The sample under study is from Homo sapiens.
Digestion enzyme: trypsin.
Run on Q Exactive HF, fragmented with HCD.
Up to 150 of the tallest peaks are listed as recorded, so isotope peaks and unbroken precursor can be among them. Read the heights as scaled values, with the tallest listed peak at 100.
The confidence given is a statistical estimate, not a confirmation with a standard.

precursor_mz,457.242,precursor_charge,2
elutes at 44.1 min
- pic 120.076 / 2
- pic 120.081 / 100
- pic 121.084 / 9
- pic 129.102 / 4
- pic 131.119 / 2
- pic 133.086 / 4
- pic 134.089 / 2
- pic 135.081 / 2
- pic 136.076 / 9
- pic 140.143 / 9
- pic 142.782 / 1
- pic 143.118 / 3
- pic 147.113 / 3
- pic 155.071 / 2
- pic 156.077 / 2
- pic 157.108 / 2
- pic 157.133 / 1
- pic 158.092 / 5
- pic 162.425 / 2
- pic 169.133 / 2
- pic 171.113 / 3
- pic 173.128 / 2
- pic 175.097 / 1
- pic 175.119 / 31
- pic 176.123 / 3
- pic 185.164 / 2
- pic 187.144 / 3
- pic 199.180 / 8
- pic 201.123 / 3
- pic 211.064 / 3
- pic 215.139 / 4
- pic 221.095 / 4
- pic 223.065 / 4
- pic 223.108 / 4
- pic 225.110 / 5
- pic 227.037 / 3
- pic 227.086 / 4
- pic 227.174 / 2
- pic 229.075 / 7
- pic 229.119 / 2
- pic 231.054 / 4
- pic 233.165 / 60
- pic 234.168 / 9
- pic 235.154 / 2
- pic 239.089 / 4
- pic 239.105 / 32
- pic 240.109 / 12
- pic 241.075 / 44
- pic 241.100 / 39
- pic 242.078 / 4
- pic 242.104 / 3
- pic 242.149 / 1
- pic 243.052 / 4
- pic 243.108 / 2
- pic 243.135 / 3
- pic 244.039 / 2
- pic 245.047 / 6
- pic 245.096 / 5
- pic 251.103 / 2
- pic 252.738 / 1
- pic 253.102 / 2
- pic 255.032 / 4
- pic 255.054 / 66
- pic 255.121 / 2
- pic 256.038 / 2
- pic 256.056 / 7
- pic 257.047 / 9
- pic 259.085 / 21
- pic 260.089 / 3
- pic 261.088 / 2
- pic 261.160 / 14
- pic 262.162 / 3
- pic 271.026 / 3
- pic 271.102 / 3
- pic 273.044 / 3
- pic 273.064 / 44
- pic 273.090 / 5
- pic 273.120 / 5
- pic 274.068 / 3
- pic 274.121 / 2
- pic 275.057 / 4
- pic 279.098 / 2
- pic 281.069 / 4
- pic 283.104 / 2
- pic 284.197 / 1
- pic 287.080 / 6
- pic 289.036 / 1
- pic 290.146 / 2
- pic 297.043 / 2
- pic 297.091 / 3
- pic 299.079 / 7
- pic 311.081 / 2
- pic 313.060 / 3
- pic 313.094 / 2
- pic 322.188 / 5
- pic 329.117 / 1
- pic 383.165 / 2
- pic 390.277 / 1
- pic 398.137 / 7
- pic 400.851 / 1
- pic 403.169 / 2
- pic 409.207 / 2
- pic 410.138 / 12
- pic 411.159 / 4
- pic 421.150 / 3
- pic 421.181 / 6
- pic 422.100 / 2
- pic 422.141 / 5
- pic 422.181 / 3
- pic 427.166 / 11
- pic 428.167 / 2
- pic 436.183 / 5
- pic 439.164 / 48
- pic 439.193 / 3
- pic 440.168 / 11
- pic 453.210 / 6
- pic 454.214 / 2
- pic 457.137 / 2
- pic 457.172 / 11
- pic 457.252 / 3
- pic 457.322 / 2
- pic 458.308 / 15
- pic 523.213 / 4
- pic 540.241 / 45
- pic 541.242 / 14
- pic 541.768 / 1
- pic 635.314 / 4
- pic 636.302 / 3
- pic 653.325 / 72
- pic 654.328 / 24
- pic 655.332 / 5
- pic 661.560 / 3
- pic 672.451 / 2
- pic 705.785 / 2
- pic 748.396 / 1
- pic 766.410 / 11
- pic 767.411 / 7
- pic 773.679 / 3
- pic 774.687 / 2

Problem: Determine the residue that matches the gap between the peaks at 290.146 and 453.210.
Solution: The separation is 163.064, consistent with tyrosine (Y) at residue mass 163.063.

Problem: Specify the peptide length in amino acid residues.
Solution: 7 amino acid residues.

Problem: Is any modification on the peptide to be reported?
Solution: Modifications to report: none.

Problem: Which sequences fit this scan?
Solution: FLISYDR, 99%

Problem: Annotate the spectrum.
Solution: 120.081 (Imm-F) | 121.084 (Imm-F isotope) | 136.076 (Imm-Y) | 157.108 (y1-H2O) | 158.092 (y1-NH3) | 175.119 (y1) | 176.123 (y1 isotope) | 233.165 (a2) | 234.168 (a2 isotope) | 261.160 (b2) | 262.162 (b2 isotope) | 273.120 (y2-NH3) | 274.121 (y2-NH3 isotope) | 290.146 (y2) | 436.183 (y3-NH3) | 453.210 (y3) | 454.214 (y3 isotope) | 523.213 (y4-NH3) | 540.241 (y4) | 541.242 (y4 isotope) | 635.314 (y5-H2O) | 636.302 (y5-NH3) | 653.325 (y5) | 654.328 (y5 isotope) | 655.332 (y5 2nd isotope) | 748.396 (y6-H2O) | 766.410 (y6) | 767.411 (y6 isotope)

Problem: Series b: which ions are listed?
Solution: b2.

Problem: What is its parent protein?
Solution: Phosphatidylinositol 5-phosphate 4-kinase type-2 gamma (PIP4K2C, Q8TBX8), residues 141 to 147.

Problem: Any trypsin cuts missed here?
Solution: No.